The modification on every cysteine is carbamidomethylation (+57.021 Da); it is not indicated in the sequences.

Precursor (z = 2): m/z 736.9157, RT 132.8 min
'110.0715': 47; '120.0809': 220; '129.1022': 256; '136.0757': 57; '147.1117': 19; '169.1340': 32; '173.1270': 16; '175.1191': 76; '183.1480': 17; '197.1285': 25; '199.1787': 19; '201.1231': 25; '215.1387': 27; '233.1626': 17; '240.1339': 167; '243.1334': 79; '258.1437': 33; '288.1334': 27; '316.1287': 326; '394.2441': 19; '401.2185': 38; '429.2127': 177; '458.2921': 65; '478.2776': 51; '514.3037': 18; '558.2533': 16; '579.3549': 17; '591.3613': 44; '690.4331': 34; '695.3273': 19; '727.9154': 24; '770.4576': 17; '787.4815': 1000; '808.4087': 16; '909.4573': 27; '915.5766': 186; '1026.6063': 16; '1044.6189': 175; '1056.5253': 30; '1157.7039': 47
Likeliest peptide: AN[-17.0265]FLEKPVLGFVR
Estimated probability: 70%
Alternative assignments: something unlisted [30%]
Labelled peaks: y7 at 787.4815; b3 at 316.1287; imm. F at 120.0809; y8 at 915.5766; b4 at 429.2127; y9 at 1044.6189; internal EK-H2O at 240.1339; internal LE at 243.1334; y1 at 175.1191; y8++ at 458.2921; y4 at 478.2776; y10 at 1157.7039; y5 at 591.3613; a4 at 401.2185; y6 at 690.4331; internal EK at 258.1437; internal PV-CO at 169.1340; a3 at 288.1334; internal LE-CO at 215.1387; internal PV at 197.1285; prec-H2O++ at 727.9154; y7++ at 394.2441; y9-NH3++ at 514.3037; y7-NH3 at 770.4576; y10++ at 579.3549; b5 at 558.2533; y9-H2O at 1026.6063

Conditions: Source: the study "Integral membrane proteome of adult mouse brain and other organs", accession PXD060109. The biological material was derived from Mus musculus. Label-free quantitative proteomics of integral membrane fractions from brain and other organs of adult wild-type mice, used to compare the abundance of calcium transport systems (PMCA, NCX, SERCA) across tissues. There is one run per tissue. Sample details: genotype: wild type; material: spleen; extract: integral membrane fraction (carbonate-extracted); time: adult. Protease: trypsin.